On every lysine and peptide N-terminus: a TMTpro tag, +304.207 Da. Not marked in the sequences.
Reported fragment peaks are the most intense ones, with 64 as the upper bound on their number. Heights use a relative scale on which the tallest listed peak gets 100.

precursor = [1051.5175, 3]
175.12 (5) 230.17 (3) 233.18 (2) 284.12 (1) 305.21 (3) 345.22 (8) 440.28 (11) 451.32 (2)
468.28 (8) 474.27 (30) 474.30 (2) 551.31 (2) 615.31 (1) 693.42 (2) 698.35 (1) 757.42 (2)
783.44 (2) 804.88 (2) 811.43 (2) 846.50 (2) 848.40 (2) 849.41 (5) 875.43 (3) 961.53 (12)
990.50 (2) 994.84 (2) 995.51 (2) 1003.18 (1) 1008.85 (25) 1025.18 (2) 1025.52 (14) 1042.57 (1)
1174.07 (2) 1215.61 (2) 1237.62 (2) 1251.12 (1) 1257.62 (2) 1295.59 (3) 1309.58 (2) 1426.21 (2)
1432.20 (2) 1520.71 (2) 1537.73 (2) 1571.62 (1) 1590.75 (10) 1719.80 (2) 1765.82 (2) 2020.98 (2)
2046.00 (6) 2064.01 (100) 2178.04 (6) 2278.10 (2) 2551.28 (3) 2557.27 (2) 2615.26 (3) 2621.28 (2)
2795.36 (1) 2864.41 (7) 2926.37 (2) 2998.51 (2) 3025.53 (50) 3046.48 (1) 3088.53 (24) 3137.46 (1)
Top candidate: YM(ox)M(ox)IVDPAISSAGPAGSYRPYDEGLR 90%
Chemical formula: C132[13C]7H215N33[15N]2O44S2
Calculated monoisotopic mass: 3151.5279 Da
Explained intensity: 56%
Bonds covered: 12 of 25
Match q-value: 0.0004
Species: Mus musculus
Measured neutral mass: 3151.531 Da
Residues the ladder does not order: M3-I4, V5-D6, P7-A8, I9-S10, G13-R19, P20-D22, G24-L25
Peaks accounted for: 175.12: y1, 284.12: internal-DPA, 305.21: whole tag, 345.22: y3, 440.28: a1, 468.28: b1, 474.27: y4, 551.31: b2-CH4SO, 615.31: b2, 698.35: b3-CH4SO, 804.88: y15++, 811.43: b4-CH4SO, 848.40: y16++, 849.41: y7, 875.43: b4, 1025.52: b6-CH4SO, 1257.62: b8, 1295.59: y11-NH3, 1520.71: y14-NH3, 1537.73: y14, 1590.75: y15-H2O, 1765.82: y17-NH3, 2046.00: y20-H2O, 2064.01: y20, 2278.10: y22, 2615.26: b22-CH4SO

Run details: The analysed material came from Mus musculus. Sample details: strain: C57BL/6J; genotype: wild type; mixed in run: ages 6, 15, 24 and 30 months. The proteins were cleaved with trypsin. The experiment used Orbitrap Fusion Lumos as its mass spectrometer.